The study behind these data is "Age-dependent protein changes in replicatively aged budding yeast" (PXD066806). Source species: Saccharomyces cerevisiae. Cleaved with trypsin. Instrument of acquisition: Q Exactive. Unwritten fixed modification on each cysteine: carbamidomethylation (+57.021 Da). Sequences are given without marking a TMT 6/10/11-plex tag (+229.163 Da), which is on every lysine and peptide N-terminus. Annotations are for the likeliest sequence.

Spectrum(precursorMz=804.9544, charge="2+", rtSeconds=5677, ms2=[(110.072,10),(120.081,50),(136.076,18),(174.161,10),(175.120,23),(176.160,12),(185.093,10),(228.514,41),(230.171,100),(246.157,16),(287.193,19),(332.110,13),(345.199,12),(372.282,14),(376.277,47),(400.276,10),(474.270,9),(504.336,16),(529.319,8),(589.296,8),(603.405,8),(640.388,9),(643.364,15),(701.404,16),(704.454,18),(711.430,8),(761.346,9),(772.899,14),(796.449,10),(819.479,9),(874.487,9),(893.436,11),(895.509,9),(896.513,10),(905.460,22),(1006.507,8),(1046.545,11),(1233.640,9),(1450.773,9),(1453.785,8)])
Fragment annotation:
376.277 y1
504.336 y2
603.405 y3
704.454 y4
819.479 y5
287.193 b1
400.276 b2
529.319 b3
643.364 b4
905.460 b6
1006.507 b7
1233.640 b9
372.282 a2
796.449 prec-NH3^2
120.081 Imm-F
230.171 tag ion
Candidates, best first:
#1 GIENFDTVQK, firm, 99%
Modifications: only the fixed ones; Chemical formula: C66[13C]8H119N15[15N]2O22; Monoisotopic mass: 1607.8925 Da; Cleavages seen: 9 of 9; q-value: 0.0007; From protein: D-2-hydroxyglutarate--pyruvate transhydrogenase DLD3 (DLD3, P39976); Protein positions: 253-262; Neutral mass: 1607.894 Da; Termini: one end was not made by the enzyme; Order taken from the database: none